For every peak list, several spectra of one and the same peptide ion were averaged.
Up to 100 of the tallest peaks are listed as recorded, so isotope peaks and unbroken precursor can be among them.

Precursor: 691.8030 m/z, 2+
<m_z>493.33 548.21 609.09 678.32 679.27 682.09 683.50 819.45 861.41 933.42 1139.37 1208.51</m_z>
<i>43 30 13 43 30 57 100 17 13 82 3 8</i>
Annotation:
y9	1208.51
b6	678.32
y4-H3PO4	493.33
b5-NH3	548.21
b8-H3PO4	861.41
Rank 1: SSYINLNS[+79.9663]YNK
Assignment confidence: moderate
Other candidates: SSYINLNSY[+79.9663]NK, very weak
The fragments leave the site open.
From protein: Guanylate cyclase alpha (GCalpha, Q8IHY1); Organism: Plasmodium falciparum

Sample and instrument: Organism of origin: Plasmodium falciparum. Dissociation method: CID. Low-resolution MS/MS; allow 0.5 m/z on fragment masses.